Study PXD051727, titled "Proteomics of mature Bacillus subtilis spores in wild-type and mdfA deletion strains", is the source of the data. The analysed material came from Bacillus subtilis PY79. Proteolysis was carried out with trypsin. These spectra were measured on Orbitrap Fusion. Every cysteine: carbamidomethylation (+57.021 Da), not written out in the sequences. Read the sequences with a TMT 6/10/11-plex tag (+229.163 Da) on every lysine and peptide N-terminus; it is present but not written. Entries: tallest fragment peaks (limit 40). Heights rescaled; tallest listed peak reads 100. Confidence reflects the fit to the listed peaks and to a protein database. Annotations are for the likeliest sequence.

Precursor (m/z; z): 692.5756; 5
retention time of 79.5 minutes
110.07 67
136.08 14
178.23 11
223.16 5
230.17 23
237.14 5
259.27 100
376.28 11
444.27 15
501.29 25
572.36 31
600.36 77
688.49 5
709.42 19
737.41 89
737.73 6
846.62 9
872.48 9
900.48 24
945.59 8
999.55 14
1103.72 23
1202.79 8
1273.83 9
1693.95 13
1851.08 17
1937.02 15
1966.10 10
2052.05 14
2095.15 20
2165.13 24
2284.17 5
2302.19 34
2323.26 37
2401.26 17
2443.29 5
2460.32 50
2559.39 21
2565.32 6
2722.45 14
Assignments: y1 +K = 376.28, y3 +LK = 846.62, y6 +GAE = 1103.72, y7 +V = 1202.79, y8 +A = 1273.83, y12 = 1851.08, y13 +D = 1966.10, y14 +E = 2095.15, y16 +LD = 2323.26, y17 +H = 2460.32, y18 +V = 2559.39, y19 +Y = 2722.45, b2 +VD = 444.27, b3 +G = 501.29, b4 +V = 600.36, b5 +H = 737.41, b6 +Y = 900.48, b7 +V = 999.55, y17-NH3 = 2443.29, a4 = 572.36, a5 = 709.42, a6 = 872.48, internal VH = 237.14, imm(H) = 110.07, imm(Y) = 136.08, whole tag = 230.17
Candidate: VDGVHYVHLDEDRYEEAVGAELKK [0.99]
Modifications: only the fixed ones
Monoisotopic mass: 3457.8450 Da
Precursor error: -1.0 ppm
Explained intensity: 71%
Backbone bonds with an ion: 15 of 23
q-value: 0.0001
Protein match: Spore coat protein SA (cotSA, P46915)
Location: 54-77
Observed mass: 3457.842 Da